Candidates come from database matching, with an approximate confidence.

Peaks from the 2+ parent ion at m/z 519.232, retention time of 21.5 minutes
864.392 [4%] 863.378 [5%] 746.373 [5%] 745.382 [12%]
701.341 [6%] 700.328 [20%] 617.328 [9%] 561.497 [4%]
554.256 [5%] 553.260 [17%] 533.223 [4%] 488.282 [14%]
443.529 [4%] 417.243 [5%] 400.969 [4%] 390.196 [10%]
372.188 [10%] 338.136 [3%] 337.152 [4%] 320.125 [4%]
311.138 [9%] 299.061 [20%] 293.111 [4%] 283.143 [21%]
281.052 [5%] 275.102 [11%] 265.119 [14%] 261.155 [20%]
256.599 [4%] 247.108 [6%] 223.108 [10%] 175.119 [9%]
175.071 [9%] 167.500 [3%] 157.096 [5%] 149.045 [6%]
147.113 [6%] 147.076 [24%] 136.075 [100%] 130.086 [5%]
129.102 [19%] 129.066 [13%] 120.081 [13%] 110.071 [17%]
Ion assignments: y(1) = 147.113; y(2) = 261.155; y(3) = 390.196; y(4) = 553.260; y(5) = 700.328; y(6) = 863.378; b(2) = 175.071; b(3) = 338.136; y(1)-H2O = 129.102; y(1)-NH3 = 130.086; y(3)-H2O = 372.188; b(3)-H2O = 320.125; a(2) = 147.076; int. YE-CO = 265.119; int. YE-H2O = 275.102; int. YF-CO = 283.143; int. YE = 293.111; int. YF = 311.138; imm(F) = 120.081; imm(Y) = 136.075; y(4) M+1 = 554.256; y(5) M+1 = 701.341; y(6) M+1 = 864.392
Best hit: SSYFYENK, 99%
Modified residues: none
Calculated monoisotopic mass: 1036.4502 Da
Neutral mass: 1036.449 Da
Residues whose order the peaks leave open: none

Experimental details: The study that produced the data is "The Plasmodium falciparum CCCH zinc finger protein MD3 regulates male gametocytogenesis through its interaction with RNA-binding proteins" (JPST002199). Conditions of this sample: organism: Plasmodium falciparum. Enzyme used for proteolysis: trypsin. How were the ions fragmented? By HCD.